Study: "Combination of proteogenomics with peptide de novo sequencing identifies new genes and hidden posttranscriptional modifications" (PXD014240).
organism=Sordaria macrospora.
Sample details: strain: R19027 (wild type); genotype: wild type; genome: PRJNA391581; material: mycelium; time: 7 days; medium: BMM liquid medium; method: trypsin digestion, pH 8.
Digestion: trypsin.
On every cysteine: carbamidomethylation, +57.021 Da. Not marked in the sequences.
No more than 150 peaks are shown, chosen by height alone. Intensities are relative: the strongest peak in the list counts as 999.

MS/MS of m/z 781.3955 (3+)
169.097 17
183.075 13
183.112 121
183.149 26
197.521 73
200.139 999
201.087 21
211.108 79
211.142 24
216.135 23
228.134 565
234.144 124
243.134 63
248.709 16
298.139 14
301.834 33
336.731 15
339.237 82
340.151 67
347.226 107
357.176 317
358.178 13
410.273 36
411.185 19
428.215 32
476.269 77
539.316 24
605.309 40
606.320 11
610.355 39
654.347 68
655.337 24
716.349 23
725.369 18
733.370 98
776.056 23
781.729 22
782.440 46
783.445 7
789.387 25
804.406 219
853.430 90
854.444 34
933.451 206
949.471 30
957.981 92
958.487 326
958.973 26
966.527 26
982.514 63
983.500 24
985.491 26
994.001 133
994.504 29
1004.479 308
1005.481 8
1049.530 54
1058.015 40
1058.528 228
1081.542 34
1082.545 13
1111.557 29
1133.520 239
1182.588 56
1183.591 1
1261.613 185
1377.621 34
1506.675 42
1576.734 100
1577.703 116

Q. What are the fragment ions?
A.
y2	234.144
y3	347.226
y4	476.269
y5	605.309
y6	733.370
y7	804.406
y8	933.451
y9	1004.479
y10	1133.520
y11	1261.613
y14	1576.734
y17²⁺	957.981
y19²⁺	1058.015
b2	228.134
b3	357.176
b4	428.215
b9	966.527
b10	1081.542
y2-H2O	216.135
y6-NH3	716.349
y17-NH3²⁺	949.471
y19-NH3²⁺	1049.530
b2-NH3	211.108
b3-NH3	340.151
b4-NH3	411.185
a2	200.139
int. AP	169.097
int. EA-H2O	183.075
int. PL-CO	183.149
int. EA	201.087
int. PL	211.142
int. LE	243.134
int. EAP	298.139
int. PLK	339.237
int. APLK	410.273
int. PLKAE	539.316
int. PLKAED	654.347
b3+i	358.178
y9+i	1005.481
b10+i	1082.545

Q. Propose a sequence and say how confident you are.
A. NLEAPLKAEDKEAEAQEELSK
Confidence: very high
Could also be: -

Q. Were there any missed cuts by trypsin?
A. Number missed: 2, directly after K7 and K11.

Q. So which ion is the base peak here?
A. The peak at m/z 200.139 comes from a2, that is, the first 2 residues (NL), charge 1+, minus CO.

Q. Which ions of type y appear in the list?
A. y2, y3, y4, y5, y6, y7, y8, y9, y10, y11, y14, y17 and y19.

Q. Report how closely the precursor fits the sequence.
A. The deviation from the calculated m/z of 781.3956 is -0.1 ppm.